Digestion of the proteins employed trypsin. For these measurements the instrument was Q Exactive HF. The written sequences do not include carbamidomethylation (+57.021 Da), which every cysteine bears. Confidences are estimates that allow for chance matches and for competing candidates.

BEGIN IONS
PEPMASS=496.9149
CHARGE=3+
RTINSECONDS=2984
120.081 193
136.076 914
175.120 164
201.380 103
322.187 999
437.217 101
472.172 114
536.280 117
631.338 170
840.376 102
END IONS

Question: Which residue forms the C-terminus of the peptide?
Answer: R (arginine).

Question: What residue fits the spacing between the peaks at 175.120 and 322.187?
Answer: The match is phenylalanine (F): gap 147.067, residue mass 147.068.

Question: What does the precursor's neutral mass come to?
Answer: In daltons, 1487.723, from (m/z − 1.00728) × 3.

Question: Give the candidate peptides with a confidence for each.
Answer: YFRM[Oxidation]PELVDFR [99%]

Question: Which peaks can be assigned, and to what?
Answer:
* 322.187 = y2
* 136.076 = imm(Y)
* 120.081 = imm(F)
* 175.120 = y1
* 536.280 = y4
* 840.376 = b6
* 437.217 = y3